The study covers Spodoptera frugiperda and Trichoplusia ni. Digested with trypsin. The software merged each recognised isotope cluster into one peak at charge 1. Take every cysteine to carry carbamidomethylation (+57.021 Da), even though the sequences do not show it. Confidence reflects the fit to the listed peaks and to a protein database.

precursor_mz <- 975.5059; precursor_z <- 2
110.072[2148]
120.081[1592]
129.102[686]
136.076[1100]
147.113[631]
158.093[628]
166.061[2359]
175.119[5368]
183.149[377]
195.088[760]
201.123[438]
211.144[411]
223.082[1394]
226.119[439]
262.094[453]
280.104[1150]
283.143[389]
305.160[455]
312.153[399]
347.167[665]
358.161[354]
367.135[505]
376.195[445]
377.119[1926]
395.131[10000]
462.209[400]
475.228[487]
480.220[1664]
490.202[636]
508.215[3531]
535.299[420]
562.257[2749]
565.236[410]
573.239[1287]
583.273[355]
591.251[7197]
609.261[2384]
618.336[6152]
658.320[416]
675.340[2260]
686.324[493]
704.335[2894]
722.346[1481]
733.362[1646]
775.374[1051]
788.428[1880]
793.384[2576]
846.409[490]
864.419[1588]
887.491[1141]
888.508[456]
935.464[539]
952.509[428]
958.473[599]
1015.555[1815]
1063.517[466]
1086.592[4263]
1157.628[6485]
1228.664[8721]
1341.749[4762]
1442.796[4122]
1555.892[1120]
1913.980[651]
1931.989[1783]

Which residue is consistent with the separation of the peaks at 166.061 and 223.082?
The step is 57.021; glycine (G) has residue mass 57.021 and matches it.

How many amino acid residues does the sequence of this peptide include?
It contains 19 residues.

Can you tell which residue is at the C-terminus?
R, arginine.

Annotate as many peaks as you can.
175.12  y1 +R
347.17  y3 +GD
475.23  y4 +Q
562.26  y5 +S
675.34  y6 +L
788.43  y7 +L
887.49  y8 +V
1015.56  y9 +Q
1086.59  y10 +A
1157.63  y11 +A
1228.66  y12 +A
1341.75  y13 +L
1442.80  y14 +T
1555.89  y15 +L
166.06  b1 +(+27.99)-H
223.08  b2 +G
280.10  b3 +G
395.13  b4 +D
508.22  b5 +L
609.26  b6 +T
722.35  b7 +L
793.38  b8 +A
864.42  b9 +A
935.46  b10 +A
1063.52  b11 +Q
158.09  y1-NH3
658.32  y6-NH3
262.09  b3-H2O
377.12  b4-H2O
490.20  b5-H2O
591.25  b6-H2O
704.34  b7-H2O
775.37  b8-H2O
846.41  b9-H2O
195.09  a2
367.14  a4
480.22  a5
201.12  internal LS
110.07  Imm-H

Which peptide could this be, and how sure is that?
(+27.99)-HGGDLTLAAAQVLLSQGDR
Reliability: 0.90

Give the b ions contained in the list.
b1, b2, b3, b4, b5, b6, b7, b8, b9, b10 and b11.

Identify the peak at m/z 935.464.
m/z 935.464 is b10: the first 10 residues (HGGDLTLAAA), charge 1+.

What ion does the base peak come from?
Peak at m/z 395.131, assigned b4: the first 4 residues (HGGD), charge 1+.

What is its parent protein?
Signal recognition particle subunit SRP72 (SFRICE_007938, A0A2H1V6P4, Spodoptera frugiperda), residues 360 to 378; it is shared, with other genes numbering 1.